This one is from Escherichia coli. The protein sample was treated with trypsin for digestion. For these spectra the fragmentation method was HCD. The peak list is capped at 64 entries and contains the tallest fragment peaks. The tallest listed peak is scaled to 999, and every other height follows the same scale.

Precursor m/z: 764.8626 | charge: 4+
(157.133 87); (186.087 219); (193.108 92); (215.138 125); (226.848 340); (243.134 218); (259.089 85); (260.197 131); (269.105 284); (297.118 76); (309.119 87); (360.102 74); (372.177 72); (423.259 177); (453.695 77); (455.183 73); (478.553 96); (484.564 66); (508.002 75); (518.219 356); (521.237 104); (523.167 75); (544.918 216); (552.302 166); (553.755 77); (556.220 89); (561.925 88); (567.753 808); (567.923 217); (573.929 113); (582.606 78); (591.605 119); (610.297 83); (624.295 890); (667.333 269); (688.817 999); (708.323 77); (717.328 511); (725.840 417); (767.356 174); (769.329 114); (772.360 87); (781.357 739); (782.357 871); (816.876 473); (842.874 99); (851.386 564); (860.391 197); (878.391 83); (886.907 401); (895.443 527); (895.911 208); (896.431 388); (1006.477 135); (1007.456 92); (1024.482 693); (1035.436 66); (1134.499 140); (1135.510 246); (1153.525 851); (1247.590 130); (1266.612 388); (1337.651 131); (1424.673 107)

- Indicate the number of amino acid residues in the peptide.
  The peptide has 28 residues.

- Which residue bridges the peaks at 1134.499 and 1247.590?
  For a gap of 113.091, the match is leucine or isoleucine (L/I), with residue mass 113.084.

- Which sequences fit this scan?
  1. HMTADAAAHEVIEGQASALEELDDEYLK: 0.99

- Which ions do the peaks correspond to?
  260.197 = y2, 423.259 = y3, 552.302 = y4, 667.333 = y5, 782.357 = y6, 895.443 = y7, 1024.482 = y8, 1153.525 = y9, 1266.612 = y10, 1337.651 = y11, 1424.673 = y12, 896.431 = y25³⁺, 269.105 = b2, 556.220 = b5, 769.329 = b8, 453.695 = b9²⁺, 1035.436 = b10, 518.219 = b10²⁺, 1134.499 = b11, 567.753 = b11²⁺, 1247.590 = b12, 624.295 = b12²⁺, 688.817 = b13²⁺, 717.328 = b14²⁺, 478.553 = b14³⁺, 781.357 = b15²⁺, 521.237 = b15³⁺, 816.876 = b16²⁺, 544.918 = b16³⁺, 860.391 = b17²⁺, 573.929 = b17³⁺, 895.911 = b18²⁺, 1006.477 = y8-H2O, 1007.456 = y8-NH3, 1135.510 = y9-H2O, 708.323 = b14-H2O²⁺, 851.386 = b17-H2O²⁺, 886.907 = b18-H2O²⁺, 186.087 = int. GQ, 215.138 = int. IE-CO, 243.134 = int. IE, 360.102 = int. DDE, 372.177 = int. LEE, 523.167 = int. DDEY

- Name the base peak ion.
  At m/z 688.817 the ion is b13²⁺, which denotes the first 13 residues (HMTADAAAHEVIE), charge 2+.